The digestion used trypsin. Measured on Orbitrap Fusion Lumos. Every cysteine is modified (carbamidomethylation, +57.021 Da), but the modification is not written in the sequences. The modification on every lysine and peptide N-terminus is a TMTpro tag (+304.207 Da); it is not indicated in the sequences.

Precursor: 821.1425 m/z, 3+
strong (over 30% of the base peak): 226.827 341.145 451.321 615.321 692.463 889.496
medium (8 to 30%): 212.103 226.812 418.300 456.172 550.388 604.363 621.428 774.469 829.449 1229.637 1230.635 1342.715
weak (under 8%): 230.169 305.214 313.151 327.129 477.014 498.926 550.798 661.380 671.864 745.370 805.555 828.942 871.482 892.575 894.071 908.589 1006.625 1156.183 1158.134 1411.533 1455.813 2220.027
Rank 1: IADGIDPNELLNSLAAVK (confidence 99%)
Modifications: only the fixed ones | Intensity explained: 71% | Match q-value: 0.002 | Measured neutral mass: 2460.406 Da | Residues whose order the peaks leave open: A2-D3, P7-E9
Fragment matches: {"451.321": "y1", "550.388": "y2", "621.428": "y3", "692.463": "y4", "805.555": "y5", "892.575": "y6", "1006.625": "y7", "418.300": "b1", "604.363": "b3", "661.380": "b4", "774.469": "b5", "889.496": "b6", "1229.637": "b9", "1342.715": "b10", "1455.813": "b11", "871.482": "b6-18", "212.103": "internal PN", "327.129": "internal DPN", "341.145": "internal PNE", "456.172": "internal DPNE", "305.214": "whole tag", "1230.635": "b9 13C"}